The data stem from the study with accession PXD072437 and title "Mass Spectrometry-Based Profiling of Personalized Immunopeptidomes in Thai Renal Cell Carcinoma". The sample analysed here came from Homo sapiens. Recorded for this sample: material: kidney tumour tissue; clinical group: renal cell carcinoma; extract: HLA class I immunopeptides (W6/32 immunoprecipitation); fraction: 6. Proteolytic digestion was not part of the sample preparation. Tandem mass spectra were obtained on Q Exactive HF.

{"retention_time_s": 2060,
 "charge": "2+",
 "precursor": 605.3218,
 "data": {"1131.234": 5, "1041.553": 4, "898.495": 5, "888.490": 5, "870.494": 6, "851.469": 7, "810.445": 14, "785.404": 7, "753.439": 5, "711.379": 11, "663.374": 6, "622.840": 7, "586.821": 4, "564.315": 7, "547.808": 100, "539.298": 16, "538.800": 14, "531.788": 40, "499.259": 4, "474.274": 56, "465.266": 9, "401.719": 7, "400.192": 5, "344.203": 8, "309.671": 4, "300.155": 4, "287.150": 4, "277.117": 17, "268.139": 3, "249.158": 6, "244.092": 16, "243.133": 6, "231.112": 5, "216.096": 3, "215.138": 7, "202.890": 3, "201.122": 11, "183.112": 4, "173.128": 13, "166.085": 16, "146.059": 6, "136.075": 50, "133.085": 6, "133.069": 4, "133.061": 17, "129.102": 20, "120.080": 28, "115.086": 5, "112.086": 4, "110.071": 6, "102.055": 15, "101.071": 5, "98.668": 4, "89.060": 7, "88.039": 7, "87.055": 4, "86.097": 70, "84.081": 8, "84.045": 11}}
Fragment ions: 166.09: y1 +F, 564.32: y4 +RLE, 711.38: y5 +F, 810.45: y6 +V, 547.81: y8++ +QR, 244.09: b2 +DQ, 400.19: b3 +R, 499.26: b4 +V, 401.72: b6++ +FR, 277.12: y2-H2O, 538.80: y8-H2O++, 539.30: y8-NH3++, 785.40: b6-NH3, 898.50: b7-NH3, 88.04: a1, 216.10: a2, 215.14: internal LE-CO, 243.13: internal LE, 84.05: Imm-E-H2O, 86.10: Imm-L/I, 101.07: Imm-Q, 102.06: Imm-E, 112.09: Imm-R-NH3, 120.08: Imm-F
Assignment: DQRVFRLEF, probability 0.99
Modified residues: none; Share of listed intensity explained: 53%; Bonds covered: 7 of 8; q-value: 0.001; Order not fixed by the main ion series: L7-E8